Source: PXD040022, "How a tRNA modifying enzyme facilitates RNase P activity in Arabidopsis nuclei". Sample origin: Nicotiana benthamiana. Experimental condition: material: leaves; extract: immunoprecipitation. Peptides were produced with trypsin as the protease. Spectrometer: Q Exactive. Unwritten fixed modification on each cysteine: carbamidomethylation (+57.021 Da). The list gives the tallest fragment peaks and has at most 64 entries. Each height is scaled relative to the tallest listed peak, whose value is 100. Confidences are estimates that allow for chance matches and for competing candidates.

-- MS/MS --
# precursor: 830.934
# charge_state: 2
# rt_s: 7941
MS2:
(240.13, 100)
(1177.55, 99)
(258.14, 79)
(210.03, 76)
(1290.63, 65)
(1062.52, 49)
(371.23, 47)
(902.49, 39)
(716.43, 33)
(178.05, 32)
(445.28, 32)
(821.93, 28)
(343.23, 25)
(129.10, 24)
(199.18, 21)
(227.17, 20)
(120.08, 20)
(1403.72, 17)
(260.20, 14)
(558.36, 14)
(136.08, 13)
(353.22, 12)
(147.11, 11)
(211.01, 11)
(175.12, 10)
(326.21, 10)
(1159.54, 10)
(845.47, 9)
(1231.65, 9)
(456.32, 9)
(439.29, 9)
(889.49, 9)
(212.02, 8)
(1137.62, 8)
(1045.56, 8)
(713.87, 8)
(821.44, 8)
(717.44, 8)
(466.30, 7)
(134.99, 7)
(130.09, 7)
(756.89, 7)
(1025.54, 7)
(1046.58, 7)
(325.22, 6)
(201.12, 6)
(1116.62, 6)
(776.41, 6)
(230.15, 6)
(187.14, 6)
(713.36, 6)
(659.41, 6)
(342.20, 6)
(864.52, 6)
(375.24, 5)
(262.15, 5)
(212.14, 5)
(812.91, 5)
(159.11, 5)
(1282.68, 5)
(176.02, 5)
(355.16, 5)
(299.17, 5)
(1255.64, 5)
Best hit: GSLLLDCGEGTLGQLK [very likely]; alternatively GSILLDCGEGTLGQLK [long shot]
The I/L forms fit the peaks equally well.
Calculated monoisotopic mass: 1659.8502 Da | Explained intensity: 68% | Residues whose order the peaks leave open: G1-L3, G13-Q14
Interpreted peaks, assuming the first:
y1-H2O: 129.10
y1-NH3: 130.09
y1: 147.11
int(LL-CO): 199.18
int(SL): 201.12
int(LL): 227.17
a3: 230.15
b3-H2O: 240.13
b3: 258.14
y2: 260.20
int(LGQ): 299.17
int(LLD): 342.20
a4: 343.23
b4-H2O: 353.22
b4: 371.23
y4: 445.28
b5-H2O: 466.30
y5: 558.36
y6: 659.41
y7: 716.43
p-H2O++: 821.93
y8: 845.47
y9: 902.49
y10: 1062.52
y11-H2O: 1159.54
y11: 1177.55
y12: 1290.63
y13: 1403.72